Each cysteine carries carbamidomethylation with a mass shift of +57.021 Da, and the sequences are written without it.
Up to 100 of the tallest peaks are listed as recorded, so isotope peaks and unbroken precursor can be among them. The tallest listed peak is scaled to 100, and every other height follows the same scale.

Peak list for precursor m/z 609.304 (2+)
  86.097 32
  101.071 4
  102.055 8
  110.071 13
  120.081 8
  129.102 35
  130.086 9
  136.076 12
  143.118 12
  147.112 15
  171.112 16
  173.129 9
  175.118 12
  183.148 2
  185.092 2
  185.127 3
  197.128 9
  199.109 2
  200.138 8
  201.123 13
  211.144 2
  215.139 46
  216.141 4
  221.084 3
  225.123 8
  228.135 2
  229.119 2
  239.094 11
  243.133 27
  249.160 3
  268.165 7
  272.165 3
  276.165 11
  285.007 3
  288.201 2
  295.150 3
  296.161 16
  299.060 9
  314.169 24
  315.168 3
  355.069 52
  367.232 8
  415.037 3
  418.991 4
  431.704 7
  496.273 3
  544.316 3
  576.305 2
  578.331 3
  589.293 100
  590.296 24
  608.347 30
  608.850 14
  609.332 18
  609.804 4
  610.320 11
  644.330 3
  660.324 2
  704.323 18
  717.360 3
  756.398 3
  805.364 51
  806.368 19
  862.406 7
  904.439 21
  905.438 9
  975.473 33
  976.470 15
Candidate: ELAVTDPSETR
Estimated confidence: 0.99
Theoretical neutral mass: 1216.5935 Da | Share of listed intensity explained: 61% | Bonds covered: 7 of 10 | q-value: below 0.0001 | Neutral mass: 1216.593 Da | Order not shown by the fragments: E1-L2, P7-E9
Peak annotations: 175.118 [y1], 276.165 [y2], 589.293 [y5], 295.150 [y5++], 704.323 [y6], 805.364 [y7], 904.439 [y8], 975.473 [y9], 243.133 [b2], 314.169 [b3], 225.123 [b2-H2O], 296.161 [b3-H2O], 496.273 [b5-H2O], 102.055 [a1], 215.139 [a2], 143.118 [int AV-CO], 171.112 [int AV], 173.129 [int VT-CO], 185.092 [int PS], 185.127 [int LA], 201.123 [int VT], 86.097 [L/I immonium], 216.141 [a2 13C], 590.296 [y5 13C], 806.368 [y7 13C], 905.438 [y8 13C], 976.470 [y9 13C]

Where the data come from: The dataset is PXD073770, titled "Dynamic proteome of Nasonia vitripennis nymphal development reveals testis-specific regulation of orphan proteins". Species of origin: Nasonia vitripennis. Peptides were produced with trypsin as the protease. Instrument: Q Exactive HF.